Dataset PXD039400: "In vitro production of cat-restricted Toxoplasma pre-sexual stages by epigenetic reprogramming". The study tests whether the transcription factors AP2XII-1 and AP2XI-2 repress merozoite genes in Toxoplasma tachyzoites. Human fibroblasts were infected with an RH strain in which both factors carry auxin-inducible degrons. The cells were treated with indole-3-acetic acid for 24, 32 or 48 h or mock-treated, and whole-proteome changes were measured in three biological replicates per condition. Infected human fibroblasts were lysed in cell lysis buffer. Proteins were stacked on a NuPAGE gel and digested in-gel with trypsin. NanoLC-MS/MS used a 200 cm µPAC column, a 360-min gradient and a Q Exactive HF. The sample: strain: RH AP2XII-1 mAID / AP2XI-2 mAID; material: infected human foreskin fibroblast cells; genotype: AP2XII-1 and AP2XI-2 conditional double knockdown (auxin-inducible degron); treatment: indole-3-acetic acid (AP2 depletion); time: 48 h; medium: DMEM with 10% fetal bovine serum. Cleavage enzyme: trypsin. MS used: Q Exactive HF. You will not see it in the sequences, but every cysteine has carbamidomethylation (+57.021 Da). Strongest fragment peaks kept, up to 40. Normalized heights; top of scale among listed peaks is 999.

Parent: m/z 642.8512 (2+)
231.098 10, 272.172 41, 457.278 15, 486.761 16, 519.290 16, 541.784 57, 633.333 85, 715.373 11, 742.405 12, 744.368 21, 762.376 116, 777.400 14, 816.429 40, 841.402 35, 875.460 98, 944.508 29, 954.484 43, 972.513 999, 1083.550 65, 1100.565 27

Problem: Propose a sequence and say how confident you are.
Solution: LAQPLENSVASR (confidence 99%)

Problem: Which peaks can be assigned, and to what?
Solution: y5 = 519.290, y6 = 633.333, y7 = 762.376, y8 = 875.460, y9 = 972.513, y9^2+ = 486.761, y10 = 1100.565, y7-18 = 744.368, y10-17 = 1083.550, y10-18^2+ = 541.784

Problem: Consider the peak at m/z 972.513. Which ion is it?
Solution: m/z 972.513 is identified as y9, representing the last 9 residues (PLENSVASR), charge 1+.

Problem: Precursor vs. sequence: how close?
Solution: Since the calculated m/z is 642.8490, the error works out to +3.5 ppm.

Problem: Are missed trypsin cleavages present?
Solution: No missed cleavages.